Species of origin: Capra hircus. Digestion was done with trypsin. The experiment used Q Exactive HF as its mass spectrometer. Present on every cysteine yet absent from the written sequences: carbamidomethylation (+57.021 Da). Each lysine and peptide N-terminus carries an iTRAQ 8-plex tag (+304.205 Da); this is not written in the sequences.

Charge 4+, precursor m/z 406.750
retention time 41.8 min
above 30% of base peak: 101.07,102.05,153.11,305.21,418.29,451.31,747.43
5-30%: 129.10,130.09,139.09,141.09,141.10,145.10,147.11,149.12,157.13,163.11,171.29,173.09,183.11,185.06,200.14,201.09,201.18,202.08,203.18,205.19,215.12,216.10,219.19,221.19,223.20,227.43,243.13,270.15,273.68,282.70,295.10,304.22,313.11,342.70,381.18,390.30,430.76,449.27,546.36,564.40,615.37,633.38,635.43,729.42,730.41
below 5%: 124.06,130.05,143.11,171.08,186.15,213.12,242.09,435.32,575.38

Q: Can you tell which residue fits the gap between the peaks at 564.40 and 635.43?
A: Peak-to-peak difference 71.03; matches alanine (A), residue mass 71.04.

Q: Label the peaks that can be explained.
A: 451.31 y1 +K, 564.40 y2 +L, 282.70 y2++, 635.43 y3 +A, 418.29 b1 +L, 546.36 b2 +Q, 633.38 b3 +S, 747.43 b4 +N, 615.37 b3-H2O, 729.42 b4-H2O, 730.41 b4-NH3, 390.30 a1, 101.07 Q immonium, 102.05 E immonium, 305.21 whole tag

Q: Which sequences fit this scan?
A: LQSNIEALK (0.99)